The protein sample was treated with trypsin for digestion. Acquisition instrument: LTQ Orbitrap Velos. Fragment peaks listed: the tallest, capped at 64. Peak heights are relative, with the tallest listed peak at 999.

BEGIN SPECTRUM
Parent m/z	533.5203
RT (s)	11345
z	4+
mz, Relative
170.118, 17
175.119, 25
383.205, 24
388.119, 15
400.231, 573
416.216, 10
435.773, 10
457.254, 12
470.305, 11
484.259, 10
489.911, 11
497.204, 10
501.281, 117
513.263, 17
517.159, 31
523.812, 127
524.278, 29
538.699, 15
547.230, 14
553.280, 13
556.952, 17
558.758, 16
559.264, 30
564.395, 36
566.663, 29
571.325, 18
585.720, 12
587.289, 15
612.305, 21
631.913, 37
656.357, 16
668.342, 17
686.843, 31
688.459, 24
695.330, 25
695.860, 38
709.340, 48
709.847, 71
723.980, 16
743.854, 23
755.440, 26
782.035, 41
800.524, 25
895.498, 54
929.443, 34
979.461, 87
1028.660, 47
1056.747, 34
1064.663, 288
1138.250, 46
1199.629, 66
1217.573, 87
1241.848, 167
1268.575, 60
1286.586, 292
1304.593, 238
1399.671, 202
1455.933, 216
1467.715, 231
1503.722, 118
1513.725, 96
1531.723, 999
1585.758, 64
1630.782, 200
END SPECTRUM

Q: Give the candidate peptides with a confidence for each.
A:
  (-17.03)-QEM(+15.99)ELHLVHTSINVTPQR	99%

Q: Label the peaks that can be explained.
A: 175.119 (y1); 383.205 (y3-NH3); 388.119 (b3); 400.231 (y3); 416.216 (int TSIN); 484.259 (y4-NH3); 501.281 (y4); 517.159 (b4); 558.758 (b9(2+)); 709.340 (b12(2+)); 709.847 (b12(2+) iso1); 979.461 (b8); 1217.573 (b10); 1286.586 (b11-H2O); 1304.593 (b11); 1399.671 (b12-H2O); 1467.715 (b13-CH4SO); 1503.722 (a13); 1513.725 (b13-H2O); 1531.723 (b13); 1630.782 (b14)

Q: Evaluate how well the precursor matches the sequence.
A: Since the calculated m/z is 533.5205, the error works out to -0.3 ppm.